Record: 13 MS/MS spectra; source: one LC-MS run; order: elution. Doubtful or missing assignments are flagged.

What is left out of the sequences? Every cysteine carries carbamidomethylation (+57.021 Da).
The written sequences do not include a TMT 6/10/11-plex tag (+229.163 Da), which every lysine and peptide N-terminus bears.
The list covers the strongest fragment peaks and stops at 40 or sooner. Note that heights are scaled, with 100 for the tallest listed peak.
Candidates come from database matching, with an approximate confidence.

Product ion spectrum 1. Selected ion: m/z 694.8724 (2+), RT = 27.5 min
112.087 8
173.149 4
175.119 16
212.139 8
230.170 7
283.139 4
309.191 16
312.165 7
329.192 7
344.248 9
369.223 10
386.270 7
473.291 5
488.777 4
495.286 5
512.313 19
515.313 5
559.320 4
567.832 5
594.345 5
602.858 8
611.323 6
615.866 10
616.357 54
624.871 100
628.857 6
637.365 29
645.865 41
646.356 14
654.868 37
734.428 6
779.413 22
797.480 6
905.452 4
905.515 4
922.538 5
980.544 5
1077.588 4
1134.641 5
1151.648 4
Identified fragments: 175.119 [y1]; 369.223 [y3]; 515.313 [b2]; 594.345 [b3-H2O]; 922.538 [b6-H3PO4]; 112.087 [R-NH3 immonium]; 230.170 [cleaved tag]
Interpretation: ERPART[Phospho]PPR (90%)
Mods: phosphorylation on T6 | Chemical formula: C53[13C]4H99N19[15N]O18P | Organism: Homo sapiens | Measured neutral mass: 1387.730 Da

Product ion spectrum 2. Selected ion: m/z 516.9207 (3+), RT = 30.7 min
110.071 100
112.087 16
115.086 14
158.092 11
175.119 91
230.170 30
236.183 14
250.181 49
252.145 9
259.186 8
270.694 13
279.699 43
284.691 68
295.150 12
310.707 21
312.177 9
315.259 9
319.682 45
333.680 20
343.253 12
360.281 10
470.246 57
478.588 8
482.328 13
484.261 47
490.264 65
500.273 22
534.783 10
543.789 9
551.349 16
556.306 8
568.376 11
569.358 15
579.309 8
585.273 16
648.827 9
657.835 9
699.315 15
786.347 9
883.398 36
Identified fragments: 175.119 [y1]; 312.177 [y2]; 470.246 [y4]; 585.273 [y5]; 699.315 [y6]; 786.347 [y7]; 883.398 [y8]; 343.253 [b1]; 250.181 [b2 2+]; 333.680 [b3 2+]; 158.092 [y1-NH3]; 295.150 [y2-NH3]; 482.328 [b2-NH3]; 568.376 [b3-H3PO4]; 284.691 [b3-H3PO4 2+]; 534.783 [b8-H3PO4 2+]; 315.259 [a1]; 484.261 [prec-H3PO4 3+]; 110.071 [H immonium]; 112.087 [R-NH3 immonium]; 230.170 [cleaved tag]
Interpretation: LRS[Phospho]PSNDSAHR (99%)
Mods: phosphorylation on S3 | Chemical formula: C57[13C]4H103N21[15N]O23P | Organism: Homo sapiens | Measured neutral mass: 1547.740 Da

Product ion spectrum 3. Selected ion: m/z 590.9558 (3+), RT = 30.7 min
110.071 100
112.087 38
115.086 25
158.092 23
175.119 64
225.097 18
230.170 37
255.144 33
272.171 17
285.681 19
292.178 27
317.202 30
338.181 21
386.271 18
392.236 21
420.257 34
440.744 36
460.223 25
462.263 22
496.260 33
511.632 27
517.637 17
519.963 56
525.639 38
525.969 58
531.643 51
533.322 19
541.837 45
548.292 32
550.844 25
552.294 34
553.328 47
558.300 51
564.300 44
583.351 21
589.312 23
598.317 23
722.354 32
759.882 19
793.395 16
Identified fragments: 175.119 [y1]; 272.171 [y2]; 496.260 [y4]; 722.354 [y6]; 793.395 [y7]; 317.202 [b1]; 285.681 [b3 2+]; 158.092 [y1-NH3]; 255.144 [y2-NH3]; 553.328 [b3-NH3]; 440.744 [b7-H3PO4 2+]; 589.312 [b10-H3PO4 2+]; 558.300 [prec-H3PO4 3+]; 110.071 [H immonium]; 112.087 [R-NH3 immonium]; 230.170 [cleaved tag]
Interpretation: SPRPGSS[Phospho]APEHSPR (90%); SPRPGS[Phospho]SAPEHSPR (5%)
Mods: phosphorylation on S7 | Chemical formula: C68[13C]4H117N23[15N]O26P | Organism: Homo sapiens | Measured neutral mass: 1769.846 Da

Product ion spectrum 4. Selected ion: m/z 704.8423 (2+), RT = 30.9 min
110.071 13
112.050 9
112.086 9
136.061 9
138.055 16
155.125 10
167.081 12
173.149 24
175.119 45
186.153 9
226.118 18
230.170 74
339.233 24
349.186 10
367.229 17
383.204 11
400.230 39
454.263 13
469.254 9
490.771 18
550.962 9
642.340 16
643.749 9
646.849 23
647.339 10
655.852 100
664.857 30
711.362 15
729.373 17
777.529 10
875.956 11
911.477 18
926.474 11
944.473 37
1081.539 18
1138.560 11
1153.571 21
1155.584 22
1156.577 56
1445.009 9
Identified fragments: 175.119 [y1]; 400.230 [y3]; 367.229 [b1]; 454.263 [b2]; 642.340 [b4]; 729.373 [b5]; 383.204 [y3-NH3]; 469.254 [y4-H3PO4]; 944.473 [y9-H3PO4]; 711.362 [b5-H2O]; 911.477 [b7-H3PO4]; 339.233 [a1]; 655.852 [prec-H3PO4 2+]; 226.118 [internal PQ]; 110.071 [H immonium]; 112.086 [R-NH3 immonium]; 230.170 [cleaved tag]
Interpretation: HSTSSLS[Phospho]PQR (99%)
Mods: phosphorylation on S7 | Chemical formula: C52[13C]4H95N17[15N]O22P | Organism: Homo sapiens | Measured neutral mass: 1407.670 Da

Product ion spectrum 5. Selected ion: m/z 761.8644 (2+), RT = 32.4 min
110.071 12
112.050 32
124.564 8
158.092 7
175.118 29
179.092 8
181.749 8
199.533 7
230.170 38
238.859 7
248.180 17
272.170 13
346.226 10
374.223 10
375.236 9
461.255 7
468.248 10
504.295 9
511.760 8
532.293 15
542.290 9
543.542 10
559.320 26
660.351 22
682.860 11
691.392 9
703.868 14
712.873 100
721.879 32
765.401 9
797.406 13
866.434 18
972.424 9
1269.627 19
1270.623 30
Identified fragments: 175.118 [y1]; 375.236 [y3]; 559.320 [y5]; 374.223 [b2]; 461.255 [b3]; 532.293 [b4]; 660.351 [b5]; 797.406 [b6]; 158.092 [y1-NH3]; 542.290 [y5-NH3]; 765.401 [y7-H3PO4]; 866.434 [b7-H3PO4]; 346.226 [a2]; 504.295 [a4]; 712.873 [prec-H3PO4 2+]; 110.071 [H immonium]; 230.170 [cleaved tag]
Interpretation: GSSAQHS[Phospho]PSSLR (99%)
Mods: phosphorylation on S7 | Chemical formula: C56[13C]4H101N19[15N]O24P | Organism: Homo sapiens | Measured neutral mass: 1521.714 Da

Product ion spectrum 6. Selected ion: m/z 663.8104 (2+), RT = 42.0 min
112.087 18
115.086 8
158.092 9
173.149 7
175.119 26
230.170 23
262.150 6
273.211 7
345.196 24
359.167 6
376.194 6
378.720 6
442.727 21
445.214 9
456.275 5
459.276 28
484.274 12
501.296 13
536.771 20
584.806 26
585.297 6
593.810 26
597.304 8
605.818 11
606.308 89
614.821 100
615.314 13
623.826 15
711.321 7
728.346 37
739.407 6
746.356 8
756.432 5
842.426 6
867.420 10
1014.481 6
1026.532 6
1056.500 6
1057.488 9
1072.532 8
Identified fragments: 175.119 [y1]; 262.150 [y2]; 376.194 [y3]; 345.196 [b1]; 501.296 [b2]; 158.092 [y1-NH3]; 359.167 [y3-NH3]; 445.214 [y4-H3PO4]; 728.346 [y6-H3PO4]; 442.727 [y7-H3PO4 2+]; 484.274 [b2-NH3]; 614.821 [prec-H3PO4 2+]; 112.087 [R-NH3 immonium]; 230.170 [cleaved tag]
Interpretation: DRPWS[Phospho]NSR (99%)
Mods: phosphorylation on S5 | Chemical formula: C50[13C]4H85N17[15N]O19P | Organism: Homo sapiens | Measured neutral mass: 1325.606 Da

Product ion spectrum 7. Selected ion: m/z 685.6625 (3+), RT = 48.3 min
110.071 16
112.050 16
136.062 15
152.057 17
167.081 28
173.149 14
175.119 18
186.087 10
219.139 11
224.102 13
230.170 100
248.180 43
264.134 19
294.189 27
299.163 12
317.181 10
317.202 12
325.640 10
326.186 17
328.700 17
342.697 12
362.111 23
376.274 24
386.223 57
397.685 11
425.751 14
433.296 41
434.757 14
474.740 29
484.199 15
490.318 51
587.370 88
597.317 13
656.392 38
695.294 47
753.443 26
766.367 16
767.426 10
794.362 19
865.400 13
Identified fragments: 376.274 [y1]; 433.296 [y2]; 490.318 [y3]; 587.370 [y4]; 294.189 [y4 2+]; 474.740 [y7 2+]; 317.202 [b1]; 484.199 [b2]; 695.294 [b4]; 794.362 [b5]; 865.400 [b6]; 656.392 [y5-H3PO4]; 328.700 [y5-H3PO4 2+]; 753.443 [y6-H3PO4]; 425.751 [y7-H3PO4 2+]; 386.223 [b2-H3PO4]; 597.317 [b4-H3PO4]; 767.426 [b6-H3PO4]; 766.367 [a5]; 186.087 [internal AN]; 362.111 [internal PPS[Phospho]]; 230.170 [cleaved tag]
Interpretation: SS[Phospho]PNVANQPPS[Phospho]PGGK (99%)
Mods: phosphorylation on S2 and phosphorylation on S11 | Chemical formula: C76[13C]8H139N21[15N]2O32P2 | Organism: Homo sapiens | Measured neutral mass: 2053.966 Da

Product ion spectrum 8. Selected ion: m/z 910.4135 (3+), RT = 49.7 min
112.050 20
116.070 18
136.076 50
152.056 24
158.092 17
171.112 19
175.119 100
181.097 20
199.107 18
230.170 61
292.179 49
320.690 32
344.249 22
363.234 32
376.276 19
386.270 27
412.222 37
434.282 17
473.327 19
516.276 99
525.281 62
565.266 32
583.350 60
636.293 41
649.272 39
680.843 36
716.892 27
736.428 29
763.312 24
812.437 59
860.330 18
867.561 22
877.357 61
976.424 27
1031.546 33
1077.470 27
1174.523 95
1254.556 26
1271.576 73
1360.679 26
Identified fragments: 175.119 [y1]; 649.272 [y5]; 763.312 [y6]; 877.357 [y7]; 976.424 [y8]; 1077.470 [y9]; 1174.523 [y10]; 1271.576 [y11]; 636.293 [y11 2+]; 386.270 [b1]; 565.266 [b7 2+]; 158.092 [y1-NH3]; 860.330 [y7-NH3]; 1254.556 [y11-NH3]; 583.350 [b3-H3PO4]; 292.179 [b3-H3PO4 2+]; 320.690 [b4-H3PO4 2+]; 1031.546 [b7-H3PO4]; 516.276 [b7-H3PO4 2+]; 1360.679 [b10-H3PO4]; 680.843 [b10-H3PO4 2+]; 171.112 [internal GL]; 181.097 [internal PT-H2O]; 199.107 [internal PT]; 136.076 [Y immonium]; 230.170 [cleaved tag]
Interpretation: RQS[Phospho]GLYDSQNPPTVNNCAQDR (99%)
Mods: phosphorylation on S3 | Chemical formula: C105[13C]4H175N35[15N]O42PS | Organism: Homo sapiens | Measured neutral mass: 2728.219 Da

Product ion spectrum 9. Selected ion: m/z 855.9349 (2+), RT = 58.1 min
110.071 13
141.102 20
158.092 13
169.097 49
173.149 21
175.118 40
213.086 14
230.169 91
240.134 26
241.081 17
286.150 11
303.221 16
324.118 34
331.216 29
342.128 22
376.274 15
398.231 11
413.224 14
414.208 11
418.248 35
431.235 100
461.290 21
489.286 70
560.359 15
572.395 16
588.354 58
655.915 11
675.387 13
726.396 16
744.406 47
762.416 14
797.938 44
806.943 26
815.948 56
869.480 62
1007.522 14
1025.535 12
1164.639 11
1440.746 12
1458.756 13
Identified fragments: 175.118 [y1]; 431.235 [y3]; 869.480 [y7]; 331.216 [b1]; 418.248 [b2]; 489.286 [b3]; 588.354 [b4]; 675.387 [b5]; 158.092 [y1-NH3]; 286.150 [y2-NH3]; 413.224 [y3-H2O]; 414.208 [y3-NH3]; 1025.535 [y9-H3PO4]; 744.406 [b6-H3PO4]; 303.221 [a1]; 461.290 [a3]; 560.359 [a4]; 806.943 [prec-H3PO4 2+]; 230.169 [cleaved tag]
Interpretation: TSAVSS[Phospho]PLLDQQR (98%)
Mods: phosphorylation on S6 | Chemical formula: C66[13C]4H121N19[15N]O27P | Organism: Homo sapiens | Measured neutral mass: 1709.855 Da

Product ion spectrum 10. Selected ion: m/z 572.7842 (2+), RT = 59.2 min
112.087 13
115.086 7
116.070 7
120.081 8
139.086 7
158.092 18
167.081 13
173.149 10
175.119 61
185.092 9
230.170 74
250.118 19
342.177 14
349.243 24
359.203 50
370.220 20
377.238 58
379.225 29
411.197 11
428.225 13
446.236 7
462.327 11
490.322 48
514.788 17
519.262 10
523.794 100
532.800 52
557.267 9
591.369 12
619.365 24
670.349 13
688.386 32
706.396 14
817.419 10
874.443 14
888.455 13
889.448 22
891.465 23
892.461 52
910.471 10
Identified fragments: 175.119 [y1]; 359.203 [y3]; 377.238 [b1]; 490.322 [b2]; 619.365 [b3]; 158.092 [y1-NH3]; 342.177 [y3-NH3]; 428.225 [y4-H3PO4]; 557.267 [y5-H3PO4]; 670.349 [y6-H3PO4]; 688.386 [b4-H3PO4]; 349.243 [a1]; 462.327 [a2]; 591.369 [a3]; 523.794 [prec-H3PO4 2+]; 167.081 [internal PS-H2O]; 185.092 [internal PS]; 112.087 [R-NH3 immonium]; 120.081 [F immonium]; 230.170 [cleaved tag]
Interpretation: FLES[Phospho]PSR (95%)
Mods: phosphorylation on S4 | Chemical formula: C45[13C]4H79N11[15N]O17P | Organism: Homo sapiens | Measured neutral mass: 1143.554 Da

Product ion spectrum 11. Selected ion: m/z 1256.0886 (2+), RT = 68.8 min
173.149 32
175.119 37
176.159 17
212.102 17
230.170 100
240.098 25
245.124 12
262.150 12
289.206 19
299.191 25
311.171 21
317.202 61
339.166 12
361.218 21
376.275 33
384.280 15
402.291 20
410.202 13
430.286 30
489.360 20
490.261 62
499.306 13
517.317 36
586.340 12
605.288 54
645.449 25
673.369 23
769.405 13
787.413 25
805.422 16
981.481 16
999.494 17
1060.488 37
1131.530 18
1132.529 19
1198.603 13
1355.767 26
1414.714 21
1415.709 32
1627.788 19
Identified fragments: 175.119 [y1]; 262.150 [y2]; 361.218 [y3]; 490.261 [y4]; 605.288 [y5]; 1060.488 [y10]; 1131.530 [y11]; 1414.714 [y14]; 317.202 [b1]; 430.286 [b2]; 517.317 [b3]; 245.124 [y2-NH3]; 499.306 [b3-H2O]; 586.340 [b4-H3PO4]; 673.369 [b5-H3PO4]; 787.413 [b6-H3PO4]; 999.494 [b8-H3PO4]; 289.206 [a1]; 402.291 [a2]; 212.102 [internal NP]; 230.170 [cleaved tag]; 1132.529 [y11 iso1]; 1415.709 [y14 iso1]
Interpretation: SISS[Phospho]SNPDLAVAPGSVDDEVSR (45%); SISSS[Phospho]NPDLAVAPGSVDDEVSR (45%); SIS[Phospho]SSNPDLAVAPGSVDDEVSR (5%)
Organism: Homo sapiens | Measured neutral mass: 2510.163 Da

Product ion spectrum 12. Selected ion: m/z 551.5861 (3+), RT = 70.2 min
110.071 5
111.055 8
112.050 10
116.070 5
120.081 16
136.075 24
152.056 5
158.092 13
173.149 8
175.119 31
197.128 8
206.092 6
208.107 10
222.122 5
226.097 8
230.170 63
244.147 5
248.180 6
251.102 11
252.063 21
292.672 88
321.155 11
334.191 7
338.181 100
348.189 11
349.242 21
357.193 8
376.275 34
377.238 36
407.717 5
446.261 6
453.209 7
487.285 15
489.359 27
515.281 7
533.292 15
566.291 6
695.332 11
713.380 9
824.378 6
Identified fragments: 175.119 [y1]; 338.181 [y2]; 453.209 [y3]; 566.291 [y4]; 695.332 [y5]; 824.378 [y6]; 377.238 [b1]; 158.092 [y1-NH3]; 321.155 [y2-NH3]; 446.261 [b2-H2O]; 533.292 [b3-H3PO4]; 349.242 [a1]; 120.081 [F immonium]; 136.075 [Y immonium]; 230.170 [cleaved tag]
Interpretation: FSS[Phospho]PTEELDYR (70%); FS[Phospho]SPTEELDYR (20%); FSSPT[Phospho]EELDYR (5%)
Organism: Homo sapiens | Measured neutral mass: 1651.736 Da

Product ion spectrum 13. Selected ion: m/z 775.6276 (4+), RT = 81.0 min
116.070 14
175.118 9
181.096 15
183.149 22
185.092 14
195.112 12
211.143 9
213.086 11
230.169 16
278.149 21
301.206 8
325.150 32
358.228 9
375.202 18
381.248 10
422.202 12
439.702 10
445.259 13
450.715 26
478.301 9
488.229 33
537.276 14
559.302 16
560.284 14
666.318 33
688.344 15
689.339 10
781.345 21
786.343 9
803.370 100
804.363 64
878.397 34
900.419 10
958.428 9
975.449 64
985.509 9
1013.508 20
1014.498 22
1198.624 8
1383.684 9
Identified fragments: 175.118 [y1]; 537.276 [y5]; 666.318 [y6]; 781.345 [y7]; 878.397 [y8]; 439.702 [y8 2+]; 975.449 [y9]; 488.229 [y9 2+]; 1383.684 [y13]; 301.206 [b1]; 358.228 [b2]; 445.259 [b3]; 559.302 [b4]; 688.344 [b5]; 803.370 [b6]; 900.419 [b7]; 1013.508 [b8]; 325.150 [y6-NH3 2+]; 958.428 [y9-NH3]; 786.343 [b6-NH3]; 985.509 [a8]; 183.149 [internal PI-CO]; 185.092 [internal PS]; 195.112 [internal PP]; 211.143 [internal PI]; 213.086 [internal DP]; 230.169 [cleaved tag]
Interpretation: AGSNEDPILAPSGT[Phospho]PPPTIPPDETFGGR (70%); AGSNEDPILAPS[Phospho]GTPPPTIPPDETFGGR (25%)
Organism: Homo sapiens | Measured neutral mass: 3098.481 Da

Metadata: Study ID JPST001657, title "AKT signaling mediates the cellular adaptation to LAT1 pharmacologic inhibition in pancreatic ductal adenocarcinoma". Sample from Homo sapiens. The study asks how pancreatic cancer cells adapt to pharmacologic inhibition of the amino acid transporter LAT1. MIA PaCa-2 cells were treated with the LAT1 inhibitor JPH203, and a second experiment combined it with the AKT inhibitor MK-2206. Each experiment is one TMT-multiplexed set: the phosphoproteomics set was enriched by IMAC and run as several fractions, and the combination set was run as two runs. Protease for the digest: trypsin. Instrument: Q Exactive.